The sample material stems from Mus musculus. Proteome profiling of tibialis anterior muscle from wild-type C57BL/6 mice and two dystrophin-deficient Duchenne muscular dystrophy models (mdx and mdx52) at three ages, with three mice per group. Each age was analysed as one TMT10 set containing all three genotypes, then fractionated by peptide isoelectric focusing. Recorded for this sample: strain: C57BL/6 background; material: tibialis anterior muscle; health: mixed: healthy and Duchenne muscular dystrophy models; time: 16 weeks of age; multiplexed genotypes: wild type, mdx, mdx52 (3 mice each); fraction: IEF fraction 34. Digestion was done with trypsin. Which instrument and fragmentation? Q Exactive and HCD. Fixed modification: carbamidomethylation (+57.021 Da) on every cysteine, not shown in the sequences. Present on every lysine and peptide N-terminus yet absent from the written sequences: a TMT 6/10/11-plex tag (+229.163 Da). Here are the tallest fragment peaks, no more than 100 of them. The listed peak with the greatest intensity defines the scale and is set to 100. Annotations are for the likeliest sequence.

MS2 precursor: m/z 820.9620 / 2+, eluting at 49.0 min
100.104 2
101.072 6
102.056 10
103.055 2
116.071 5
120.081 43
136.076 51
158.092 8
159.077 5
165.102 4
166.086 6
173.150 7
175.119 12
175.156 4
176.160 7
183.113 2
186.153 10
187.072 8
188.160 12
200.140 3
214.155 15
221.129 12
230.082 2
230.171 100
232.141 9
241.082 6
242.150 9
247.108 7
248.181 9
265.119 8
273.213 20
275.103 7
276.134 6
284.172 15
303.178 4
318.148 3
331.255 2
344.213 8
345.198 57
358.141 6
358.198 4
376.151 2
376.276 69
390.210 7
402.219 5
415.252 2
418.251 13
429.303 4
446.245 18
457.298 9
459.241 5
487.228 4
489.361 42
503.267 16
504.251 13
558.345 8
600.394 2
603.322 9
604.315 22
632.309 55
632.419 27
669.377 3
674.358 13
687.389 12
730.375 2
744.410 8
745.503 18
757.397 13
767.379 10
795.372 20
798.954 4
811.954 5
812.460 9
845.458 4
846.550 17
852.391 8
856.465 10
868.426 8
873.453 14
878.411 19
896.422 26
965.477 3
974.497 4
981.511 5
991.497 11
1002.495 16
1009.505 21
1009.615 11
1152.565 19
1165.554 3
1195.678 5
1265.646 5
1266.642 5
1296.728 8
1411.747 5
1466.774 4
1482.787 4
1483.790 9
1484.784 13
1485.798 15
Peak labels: 376.28: y1 +K, 489.36: y2 +L, 632.42: y3 +E[Methyl], 745.50: y4 +L, 846.55: y5 +T, 1009.62: y6 +Y, 1195.68: y8 +GE, 1296.73: y9 +T, 345.20: b1 +D, 446.25: b2 +T, 503.27: b3 +G, 632.31: b4 +E, 795.37: b5 +Y, 896.42: b6 +T, 1009.51: b7 +L, 1152.57: b8 +E[Methyl], 1265.65: b9 +L, 878.41: b6-H2O, 991.50: b7-H2O, 418.25: a2, 604.32: a4, 767.38: a5, 868.43: a6, 981.51: a7, 811.95: precursor-H2O²⁺, 159.08: internal TG, 187.07: internal GE, 247.11: internal YT-H2O, 265.12: internal YT, 358.20: internal TLE[Methyl], 102.06: E immonium, 136.08: Y immonium, 230.17: whole tag, 812.46: precursor-H2O²⁺ iso1, 1266.64: b9 iso1
Peptide candidates: {"DTGEYTLE[Methyl]LK": "probable"}
Elemental formula: C68[13C]8H123N13[15N]2O24
Error: +1.2 ppm
Explained intensity: 59%
From protein: Titin (Ttn, A2ASS6)
Taxon: Mus musculus
Neutral mass: 1639.909 Da
Order not shown by the fragments: none